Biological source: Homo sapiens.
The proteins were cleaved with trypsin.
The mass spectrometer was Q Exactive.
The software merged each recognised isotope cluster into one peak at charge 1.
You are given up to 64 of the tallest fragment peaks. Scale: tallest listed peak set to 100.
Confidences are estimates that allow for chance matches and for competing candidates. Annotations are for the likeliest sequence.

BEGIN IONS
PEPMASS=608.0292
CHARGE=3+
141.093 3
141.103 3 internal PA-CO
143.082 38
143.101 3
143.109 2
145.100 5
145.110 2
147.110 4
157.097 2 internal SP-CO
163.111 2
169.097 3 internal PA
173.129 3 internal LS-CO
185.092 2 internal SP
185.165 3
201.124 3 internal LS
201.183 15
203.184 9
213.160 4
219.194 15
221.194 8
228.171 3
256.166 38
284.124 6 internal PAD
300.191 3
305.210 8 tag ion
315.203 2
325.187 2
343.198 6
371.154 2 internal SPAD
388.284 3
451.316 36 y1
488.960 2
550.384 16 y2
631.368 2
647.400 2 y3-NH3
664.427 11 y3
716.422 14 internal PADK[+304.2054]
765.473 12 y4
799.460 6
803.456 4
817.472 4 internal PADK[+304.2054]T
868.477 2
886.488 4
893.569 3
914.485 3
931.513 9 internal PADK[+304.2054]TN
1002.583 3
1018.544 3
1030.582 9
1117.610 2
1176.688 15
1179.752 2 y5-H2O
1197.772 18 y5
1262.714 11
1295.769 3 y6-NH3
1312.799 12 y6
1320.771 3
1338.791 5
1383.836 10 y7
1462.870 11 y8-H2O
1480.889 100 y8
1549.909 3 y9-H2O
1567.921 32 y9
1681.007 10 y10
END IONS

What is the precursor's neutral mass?
The m/z less the proton mass (1.00728), all multiplied by 3, is 1821.066 Da.

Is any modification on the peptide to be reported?
Yes, it bears acetylation on the N-terminus, an iTRAQ 8-plex tag on K7 and an iTRAQ 8-plex tag on K11.

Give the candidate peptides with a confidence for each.
[+42.0106]-VLSPADK[+304.2054]TNVK[+304.2054]
How sure: near certain, 99%
Also possible: n/a

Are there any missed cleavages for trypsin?
The missed-cleavage count is 1, with no cut after K7.

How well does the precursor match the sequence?
The calculated m/z equals 608.0347; accordingly, the error equals -9.0 ppm.

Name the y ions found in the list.
y1, y2, y3, y4, y5, y6, y7, y8, y9 and y10.